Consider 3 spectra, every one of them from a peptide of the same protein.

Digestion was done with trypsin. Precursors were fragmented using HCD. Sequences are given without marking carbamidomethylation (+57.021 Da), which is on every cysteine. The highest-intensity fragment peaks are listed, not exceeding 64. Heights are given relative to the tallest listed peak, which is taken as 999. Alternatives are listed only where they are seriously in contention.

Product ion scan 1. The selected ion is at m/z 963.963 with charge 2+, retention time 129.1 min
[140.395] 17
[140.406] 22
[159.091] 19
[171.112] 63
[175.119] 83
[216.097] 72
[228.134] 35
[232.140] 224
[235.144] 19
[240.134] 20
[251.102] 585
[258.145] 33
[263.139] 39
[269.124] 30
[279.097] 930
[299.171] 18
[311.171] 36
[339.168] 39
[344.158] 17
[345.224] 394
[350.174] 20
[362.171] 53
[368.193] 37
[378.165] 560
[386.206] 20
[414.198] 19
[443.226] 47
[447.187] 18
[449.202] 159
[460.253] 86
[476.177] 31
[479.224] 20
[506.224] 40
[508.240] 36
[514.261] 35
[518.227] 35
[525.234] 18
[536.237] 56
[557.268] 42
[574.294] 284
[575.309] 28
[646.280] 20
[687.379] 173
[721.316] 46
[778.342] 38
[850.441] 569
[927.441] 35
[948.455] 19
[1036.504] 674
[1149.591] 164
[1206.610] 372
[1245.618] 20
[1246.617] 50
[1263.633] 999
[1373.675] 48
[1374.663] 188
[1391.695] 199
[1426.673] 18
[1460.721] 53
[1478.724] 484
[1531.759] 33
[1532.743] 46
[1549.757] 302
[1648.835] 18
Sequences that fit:
- DYVASQGGLADYINDIGR, probability 0.99
Ions assigned: internal VA 171.112 | y1 175.119 | internal SQ 216.097 | internal IN 228.134 | y2 232.140 | internal YV-CO 235.144 | internal VAS-H2O 240.134 | a2 251.102 | internal VAS 258.145 | internal YV 263.139 | b2 279.097 | internal GGLA 299.171 | internal ASQG 344.158 | y3 345.224 | a3 350.174 | b3 378.165 | internal VASQ 386.206 | y4-NH3 443.226 | b4 449.202 | y4 460.253 | internal DYIN 506.224 | a5 508.240 | b5-H2O 518.227 | b5 536.237 | y5-NH3 557.268 | y5 574.294 | b6-H2O 646.280 | y6 687.379 | b7 721.316 | b8 778.342 | y7 850.441 | y9 1036.504 | y10 1149.591 | y11 1206.610 | y12-H2O 1245.618 | y12-NH3 1246.617 | y12 1263.633 | y13-H2O 1373.675 | y13-NH3 1374.663 | y13 1391.695 | y14-H2O 1460.721 | y14 1478.724 | y15-H2O 1531.759 | y15-NH3 1532.743 | y15 1549.757 | y16 1648.835

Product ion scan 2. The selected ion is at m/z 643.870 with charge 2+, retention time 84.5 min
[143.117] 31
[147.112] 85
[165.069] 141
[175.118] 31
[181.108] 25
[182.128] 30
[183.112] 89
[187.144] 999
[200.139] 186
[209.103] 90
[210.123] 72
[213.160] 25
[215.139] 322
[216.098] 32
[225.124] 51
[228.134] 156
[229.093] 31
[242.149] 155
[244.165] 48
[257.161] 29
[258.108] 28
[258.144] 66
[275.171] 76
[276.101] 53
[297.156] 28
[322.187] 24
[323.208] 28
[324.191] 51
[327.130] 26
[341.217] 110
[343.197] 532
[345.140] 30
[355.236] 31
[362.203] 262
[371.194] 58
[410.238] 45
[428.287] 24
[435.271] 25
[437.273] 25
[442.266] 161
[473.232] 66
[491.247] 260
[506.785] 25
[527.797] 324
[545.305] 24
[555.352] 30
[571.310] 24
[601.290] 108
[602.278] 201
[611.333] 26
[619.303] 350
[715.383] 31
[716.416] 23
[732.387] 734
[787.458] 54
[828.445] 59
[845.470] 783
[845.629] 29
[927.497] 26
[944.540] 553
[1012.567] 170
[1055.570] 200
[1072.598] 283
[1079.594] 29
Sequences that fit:
- TLQVILQESQK, probability 0.99
Ions assigned: y1 147.112 | a2 187.144 | internal QV-CO 200.139 | internal VI 213.160 | b2 215.139 | internal SQ 216.098 | internal QV 228.134 | internal LQ 242.149 | y2-H2O 257.161 | internal QE 258.108 | y2-NH3 258.144 | y2 275.171 | internal QES-H2O 327.130 | internal LQV 341.217 | b3 343.197 | internal QES 345.140 | internal ILQ 355.236 | y3 362.203 | internal LQE 371.194 | b4 442.266 | y4-H2O 473.232 | y4 491.247 | y9-H2O²⁺ 527.797 | b5 555.352 | y5-H2O 601.290 | y5-NH3 602.278 | y5 619.303 | y6 732.387 | y7-NH3 828.445 | y7 845.470 | y8 944.540 | b9 1012.567 | y9-NH3 1055.570 | y9 1072.598

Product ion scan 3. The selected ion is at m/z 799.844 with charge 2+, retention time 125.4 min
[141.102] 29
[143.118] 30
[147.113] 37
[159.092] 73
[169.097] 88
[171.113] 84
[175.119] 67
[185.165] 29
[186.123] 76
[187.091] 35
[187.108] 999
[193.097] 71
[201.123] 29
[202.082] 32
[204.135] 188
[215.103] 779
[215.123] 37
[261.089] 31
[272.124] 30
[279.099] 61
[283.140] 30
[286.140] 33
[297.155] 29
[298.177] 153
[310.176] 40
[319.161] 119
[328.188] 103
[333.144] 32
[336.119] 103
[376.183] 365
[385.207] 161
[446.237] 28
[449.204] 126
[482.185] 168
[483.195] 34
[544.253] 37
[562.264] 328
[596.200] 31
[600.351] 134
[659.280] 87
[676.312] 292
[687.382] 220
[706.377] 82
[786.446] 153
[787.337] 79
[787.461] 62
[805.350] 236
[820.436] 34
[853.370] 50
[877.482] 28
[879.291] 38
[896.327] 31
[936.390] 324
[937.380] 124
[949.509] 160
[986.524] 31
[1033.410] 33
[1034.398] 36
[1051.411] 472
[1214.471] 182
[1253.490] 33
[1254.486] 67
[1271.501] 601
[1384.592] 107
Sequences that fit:
- DVLGYDMENWGDGK, probability 0.99
Ions assigned: internal LG-CO 143.118 | y1 147.113 | immonium W 159.092 | internal LG 171.113 | y2-H2O 186.123 | a2 187.108 | y2 204.135 | b2 215.103 | internal ME 261.089 | internal YD 279.099 | b3-H2O 310.176 | y3 319.161 | b3 328.188 | internal GYD 336.119 | y4 376.183 | b4 385.207 | internal LGYD 449.204 | y5-H2O 544.253 | y5 562.264 | y6-NH3 659.280 | y6 676.312 | y7-H2O 787.337 | y7 805.350 | y8 936.390 | y9-H2O 1033.410 | y9-NH3 1034.398 | y9 1051.411 | y10 1214.471 | y11-H2O 1253.490 | y11-NH3 1254.486 | y11 1271.501 | y12 1384.592
Likely also present: SPDYNYLPGPDDIYVSPSQIR (3+), giving y1 175.119 | y5 600.351 | y6 687.382 | y7 786.446 | b7 853.370 | y8 949.509

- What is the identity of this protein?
  Methyl-accepting chemotaxis protein (trg, Q6MJZ4, Bdellovibrio bacteriovorus).

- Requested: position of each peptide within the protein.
  DYVASQGGLADYINDIGR (56-73), DVLGYDMENWGDGK (185-198), TLQVILQESQK (427-437).

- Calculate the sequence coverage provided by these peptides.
  43 of 512 residues, which is 8%.